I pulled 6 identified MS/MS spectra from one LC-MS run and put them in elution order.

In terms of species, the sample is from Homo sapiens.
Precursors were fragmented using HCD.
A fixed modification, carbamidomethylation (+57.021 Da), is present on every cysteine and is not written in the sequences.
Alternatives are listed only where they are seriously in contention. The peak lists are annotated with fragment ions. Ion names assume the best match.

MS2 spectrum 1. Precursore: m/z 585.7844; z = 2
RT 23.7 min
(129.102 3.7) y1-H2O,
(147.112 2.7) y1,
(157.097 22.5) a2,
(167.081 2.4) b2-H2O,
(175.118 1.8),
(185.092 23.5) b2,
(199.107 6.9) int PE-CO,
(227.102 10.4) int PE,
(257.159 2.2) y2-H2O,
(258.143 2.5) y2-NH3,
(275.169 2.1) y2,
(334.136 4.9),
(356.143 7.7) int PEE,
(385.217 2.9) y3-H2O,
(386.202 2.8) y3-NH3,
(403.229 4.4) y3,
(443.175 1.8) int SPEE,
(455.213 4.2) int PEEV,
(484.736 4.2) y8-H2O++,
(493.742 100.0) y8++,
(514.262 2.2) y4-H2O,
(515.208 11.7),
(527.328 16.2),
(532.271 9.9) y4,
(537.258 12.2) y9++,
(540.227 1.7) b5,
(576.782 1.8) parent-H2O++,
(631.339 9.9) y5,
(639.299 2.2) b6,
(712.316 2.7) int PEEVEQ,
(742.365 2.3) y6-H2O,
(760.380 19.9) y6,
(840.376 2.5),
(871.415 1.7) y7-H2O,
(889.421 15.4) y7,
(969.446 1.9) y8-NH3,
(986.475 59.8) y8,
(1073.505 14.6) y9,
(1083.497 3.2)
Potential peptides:
1) PSPEEVEQQK - confident
Theoretical neutral mass: 1169.5564 Da
Share of listed intensity explained: 90%

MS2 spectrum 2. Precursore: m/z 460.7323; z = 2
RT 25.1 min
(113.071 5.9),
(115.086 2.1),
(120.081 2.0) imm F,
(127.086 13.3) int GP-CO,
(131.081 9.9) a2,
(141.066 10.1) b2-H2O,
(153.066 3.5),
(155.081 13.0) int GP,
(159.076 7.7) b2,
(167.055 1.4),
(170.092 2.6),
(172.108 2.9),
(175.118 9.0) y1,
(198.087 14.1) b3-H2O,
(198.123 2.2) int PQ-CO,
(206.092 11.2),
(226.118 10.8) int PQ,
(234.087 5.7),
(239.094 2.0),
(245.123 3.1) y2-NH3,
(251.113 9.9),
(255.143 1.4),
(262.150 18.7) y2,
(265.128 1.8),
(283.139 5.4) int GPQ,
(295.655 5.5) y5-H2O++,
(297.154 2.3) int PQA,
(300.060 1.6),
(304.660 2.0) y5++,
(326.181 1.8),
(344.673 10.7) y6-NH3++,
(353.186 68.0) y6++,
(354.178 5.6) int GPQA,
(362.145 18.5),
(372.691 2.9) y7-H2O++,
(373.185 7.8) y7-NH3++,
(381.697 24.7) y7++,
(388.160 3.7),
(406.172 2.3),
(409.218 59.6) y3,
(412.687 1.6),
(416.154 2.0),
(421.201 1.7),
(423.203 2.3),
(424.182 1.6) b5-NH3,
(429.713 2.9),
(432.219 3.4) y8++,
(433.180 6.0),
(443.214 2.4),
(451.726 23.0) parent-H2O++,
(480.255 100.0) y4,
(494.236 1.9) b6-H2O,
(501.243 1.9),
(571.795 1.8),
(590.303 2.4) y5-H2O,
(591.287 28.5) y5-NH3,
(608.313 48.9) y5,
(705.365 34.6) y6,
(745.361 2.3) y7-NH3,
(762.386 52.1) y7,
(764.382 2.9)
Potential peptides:
1) GTGPQAFSR - confident
Theoretical neutral mass: 919.4512 Da
Share of listed intensity explained: 85%

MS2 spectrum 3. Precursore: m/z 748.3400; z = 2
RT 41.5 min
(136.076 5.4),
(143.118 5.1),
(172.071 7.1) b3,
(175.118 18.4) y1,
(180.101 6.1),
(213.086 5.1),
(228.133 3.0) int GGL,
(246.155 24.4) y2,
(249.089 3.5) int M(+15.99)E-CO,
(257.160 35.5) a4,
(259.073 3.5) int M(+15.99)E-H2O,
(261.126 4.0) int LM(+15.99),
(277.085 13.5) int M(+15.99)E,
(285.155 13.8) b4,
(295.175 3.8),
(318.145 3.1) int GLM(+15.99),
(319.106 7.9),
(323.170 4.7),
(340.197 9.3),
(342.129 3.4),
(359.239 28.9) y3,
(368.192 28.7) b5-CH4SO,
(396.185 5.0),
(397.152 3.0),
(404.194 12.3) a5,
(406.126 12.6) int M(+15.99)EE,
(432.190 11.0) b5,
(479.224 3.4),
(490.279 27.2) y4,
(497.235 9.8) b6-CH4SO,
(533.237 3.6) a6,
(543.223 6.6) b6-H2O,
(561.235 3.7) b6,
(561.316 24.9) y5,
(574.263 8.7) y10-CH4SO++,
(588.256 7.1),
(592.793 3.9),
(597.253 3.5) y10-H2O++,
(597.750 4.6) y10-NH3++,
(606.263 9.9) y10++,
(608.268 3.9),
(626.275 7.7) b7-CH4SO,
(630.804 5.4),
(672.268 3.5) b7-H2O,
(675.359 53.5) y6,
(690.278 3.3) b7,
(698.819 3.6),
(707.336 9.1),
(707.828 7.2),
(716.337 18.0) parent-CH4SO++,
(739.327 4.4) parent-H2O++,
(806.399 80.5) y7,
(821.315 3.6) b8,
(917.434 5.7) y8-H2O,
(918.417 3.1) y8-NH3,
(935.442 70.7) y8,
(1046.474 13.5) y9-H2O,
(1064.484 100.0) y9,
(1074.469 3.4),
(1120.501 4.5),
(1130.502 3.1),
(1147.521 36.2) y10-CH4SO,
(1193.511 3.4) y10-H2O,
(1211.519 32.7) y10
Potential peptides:
1) GGGLM(+15.99)EEMNAMLAR - confident
Theoretical neutral mass: 1494.6629 Da
Share of listed intensity explained: 87%

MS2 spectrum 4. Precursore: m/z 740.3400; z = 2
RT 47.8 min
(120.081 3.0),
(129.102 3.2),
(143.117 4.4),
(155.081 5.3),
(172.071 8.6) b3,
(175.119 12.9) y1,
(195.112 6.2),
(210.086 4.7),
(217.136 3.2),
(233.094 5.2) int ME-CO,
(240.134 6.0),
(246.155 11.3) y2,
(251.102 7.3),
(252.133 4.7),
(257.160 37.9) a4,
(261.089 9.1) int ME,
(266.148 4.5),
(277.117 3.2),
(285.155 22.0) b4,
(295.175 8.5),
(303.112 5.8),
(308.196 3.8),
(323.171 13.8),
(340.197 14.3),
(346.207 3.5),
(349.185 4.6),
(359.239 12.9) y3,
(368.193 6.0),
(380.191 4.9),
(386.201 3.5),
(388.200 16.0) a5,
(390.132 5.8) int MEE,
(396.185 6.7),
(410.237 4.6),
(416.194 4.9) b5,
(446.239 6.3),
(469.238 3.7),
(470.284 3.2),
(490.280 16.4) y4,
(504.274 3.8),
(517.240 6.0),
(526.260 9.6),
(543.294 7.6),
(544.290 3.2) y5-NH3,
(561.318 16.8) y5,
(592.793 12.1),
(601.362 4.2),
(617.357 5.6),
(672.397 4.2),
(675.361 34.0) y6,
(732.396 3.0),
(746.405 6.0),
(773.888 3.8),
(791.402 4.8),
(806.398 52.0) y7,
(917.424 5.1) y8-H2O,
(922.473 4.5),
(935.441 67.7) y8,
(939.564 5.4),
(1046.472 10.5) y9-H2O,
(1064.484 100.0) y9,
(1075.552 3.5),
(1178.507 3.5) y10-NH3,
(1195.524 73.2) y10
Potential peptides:
1) GGGLMEEMNAMLAR - confident
Theoretical neutral mass: 1478.6680 Da
Share of listed intensity explained: 69%

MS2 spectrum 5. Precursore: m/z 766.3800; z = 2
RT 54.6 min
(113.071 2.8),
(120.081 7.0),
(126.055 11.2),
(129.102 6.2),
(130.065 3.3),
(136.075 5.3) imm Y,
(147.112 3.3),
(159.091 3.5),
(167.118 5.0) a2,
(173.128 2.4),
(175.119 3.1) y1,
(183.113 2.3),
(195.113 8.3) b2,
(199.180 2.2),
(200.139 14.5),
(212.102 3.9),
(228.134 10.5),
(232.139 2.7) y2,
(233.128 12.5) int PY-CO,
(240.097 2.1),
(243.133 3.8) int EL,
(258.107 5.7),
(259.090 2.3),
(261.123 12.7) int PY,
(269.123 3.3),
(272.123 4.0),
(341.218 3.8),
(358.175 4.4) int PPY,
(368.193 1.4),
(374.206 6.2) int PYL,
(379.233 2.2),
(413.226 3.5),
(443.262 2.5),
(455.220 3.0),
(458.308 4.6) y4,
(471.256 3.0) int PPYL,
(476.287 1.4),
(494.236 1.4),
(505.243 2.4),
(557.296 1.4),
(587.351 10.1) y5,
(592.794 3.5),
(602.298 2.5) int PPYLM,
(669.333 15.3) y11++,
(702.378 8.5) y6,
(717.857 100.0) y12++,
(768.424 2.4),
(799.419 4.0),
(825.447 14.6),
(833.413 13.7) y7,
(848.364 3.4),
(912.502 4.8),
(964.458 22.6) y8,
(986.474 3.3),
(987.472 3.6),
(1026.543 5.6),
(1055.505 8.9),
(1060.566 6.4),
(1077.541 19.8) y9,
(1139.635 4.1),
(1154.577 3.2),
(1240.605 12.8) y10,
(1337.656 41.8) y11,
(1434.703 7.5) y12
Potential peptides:
1) PPPYLMMDELLGR - fairly confident
Theoretical neutral mass: 1530.7575 Da
Share of listed intensity explained: 64%

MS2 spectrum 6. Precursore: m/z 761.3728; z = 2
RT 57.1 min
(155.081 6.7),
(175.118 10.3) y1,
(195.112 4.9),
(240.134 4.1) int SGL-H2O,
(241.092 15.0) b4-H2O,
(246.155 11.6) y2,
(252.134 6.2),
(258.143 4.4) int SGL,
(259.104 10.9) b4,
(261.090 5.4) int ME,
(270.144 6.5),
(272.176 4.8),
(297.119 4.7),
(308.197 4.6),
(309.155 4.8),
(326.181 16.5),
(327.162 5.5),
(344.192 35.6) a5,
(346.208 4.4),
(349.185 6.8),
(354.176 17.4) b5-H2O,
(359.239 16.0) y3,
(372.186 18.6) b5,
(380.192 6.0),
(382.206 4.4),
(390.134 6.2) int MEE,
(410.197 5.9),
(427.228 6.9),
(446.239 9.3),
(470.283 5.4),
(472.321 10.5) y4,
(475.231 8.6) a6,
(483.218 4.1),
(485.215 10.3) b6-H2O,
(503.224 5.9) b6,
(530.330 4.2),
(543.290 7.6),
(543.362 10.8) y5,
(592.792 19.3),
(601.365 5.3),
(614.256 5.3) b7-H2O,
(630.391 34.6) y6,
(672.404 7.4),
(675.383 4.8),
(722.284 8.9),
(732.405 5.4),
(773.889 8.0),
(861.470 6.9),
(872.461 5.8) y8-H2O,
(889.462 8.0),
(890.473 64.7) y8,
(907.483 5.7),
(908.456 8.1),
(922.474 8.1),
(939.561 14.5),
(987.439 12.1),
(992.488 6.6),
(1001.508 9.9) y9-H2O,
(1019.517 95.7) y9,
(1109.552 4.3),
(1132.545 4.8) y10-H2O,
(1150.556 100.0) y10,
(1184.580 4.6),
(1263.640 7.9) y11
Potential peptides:
1) GGSGLMEEMSALLAR - confident
Theoretical neutral mass: 1520.7327 Da
Share of listed intensity explained: 66%